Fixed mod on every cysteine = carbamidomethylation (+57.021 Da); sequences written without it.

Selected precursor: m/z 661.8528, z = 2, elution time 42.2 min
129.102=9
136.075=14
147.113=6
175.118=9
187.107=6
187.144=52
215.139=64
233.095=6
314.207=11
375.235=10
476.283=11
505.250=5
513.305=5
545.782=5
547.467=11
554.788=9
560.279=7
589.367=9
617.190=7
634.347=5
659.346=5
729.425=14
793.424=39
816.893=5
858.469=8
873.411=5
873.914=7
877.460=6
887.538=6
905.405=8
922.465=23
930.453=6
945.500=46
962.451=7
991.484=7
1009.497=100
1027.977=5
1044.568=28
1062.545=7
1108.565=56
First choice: TLVSEGM(ox)LTSLR 0.99
Formula: C55H99N15O20S; Precursor mass error: -0.1 ppm; Matched intensity: 80%; Bond coverage: 8 of 11; Protein match: HMG box transcription factor BBX (BBX, Q8WY36); Measured neutral mass: 1321.691 Da
What each peak is:
  175.12 y1
  187.11 VS internal
  187.14 a2
  215.14 b2
  314.21 b3
  375.24 y3
  476.28 y4
  505.25 y9^2
  545.78 y10-H2O^2
  554.79 y10^2
  589.37 y5
  729.43 y7-CH4SO
  793.42 y7
  858.47 y8-CH4SO
  922.47 y8
  930.45 b9-H2O
  945.50 y9-CH4SO
  991.48 y9-H2O
  1009.50 y9
  1044.57 y10-CH4SO
  1108.57 y10

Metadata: Sample source (organism): Homo sapiens. Experimental condition: strain: JVM2; material: nuclear protein extract; genotype: BioID2-SOX11 fusion; treatment: doxycycline 0.1 ug/mL and biotin 50 uM; time: 24 h; extract: streptavidin pull-down of biotinylated proteins. Proteolysis: trypsin. Instrument: Orbitrap Fusion Lumos, HCD.